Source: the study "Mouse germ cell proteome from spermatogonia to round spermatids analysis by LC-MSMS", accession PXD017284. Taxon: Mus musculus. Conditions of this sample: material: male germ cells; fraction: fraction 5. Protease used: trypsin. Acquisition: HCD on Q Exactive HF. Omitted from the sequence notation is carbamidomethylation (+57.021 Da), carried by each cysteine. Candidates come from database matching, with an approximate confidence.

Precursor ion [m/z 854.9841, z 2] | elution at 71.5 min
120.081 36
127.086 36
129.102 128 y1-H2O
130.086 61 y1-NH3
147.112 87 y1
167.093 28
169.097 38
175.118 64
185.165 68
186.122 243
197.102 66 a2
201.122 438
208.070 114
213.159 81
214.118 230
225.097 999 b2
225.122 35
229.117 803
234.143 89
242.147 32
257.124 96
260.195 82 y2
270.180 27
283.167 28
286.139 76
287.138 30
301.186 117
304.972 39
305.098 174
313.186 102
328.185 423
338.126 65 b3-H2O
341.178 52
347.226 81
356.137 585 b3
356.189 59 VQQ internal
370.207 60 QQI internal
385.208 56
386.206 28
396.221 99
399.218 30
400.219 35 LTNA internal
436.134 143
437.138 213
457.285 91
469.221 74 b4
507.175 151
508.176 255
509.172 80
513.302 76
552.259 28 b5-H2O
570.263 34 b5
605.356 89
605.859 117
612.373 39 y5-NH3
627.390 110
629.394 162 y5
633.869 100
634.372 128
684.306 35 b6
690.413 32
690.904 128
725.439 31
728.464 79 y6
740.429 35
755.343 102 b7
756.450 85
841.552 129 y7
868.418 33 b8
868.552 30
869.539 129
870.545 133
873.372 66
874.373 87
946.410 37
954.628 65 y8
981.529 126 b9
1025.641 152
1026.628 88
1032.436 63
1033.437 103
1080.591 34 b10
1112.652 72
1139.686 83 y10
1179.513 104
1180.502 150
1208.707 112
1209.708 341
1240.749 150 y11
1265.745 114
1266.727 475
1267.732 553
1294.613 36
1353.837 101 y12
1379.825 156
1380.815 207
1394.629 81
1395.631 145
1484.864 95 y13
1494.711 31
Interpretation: SHMLTNAILVQQIIK
How sure: 99%
Other candidates: n/a
Chemical formula: C76H133N21O21S | Calculated mass: 1707.9706 Da | Protein match: Testis-expressed protein 10 (Tex10, Q3URQ0) | Species: Mus musculus | Measured neutral mass: 1707.954 Da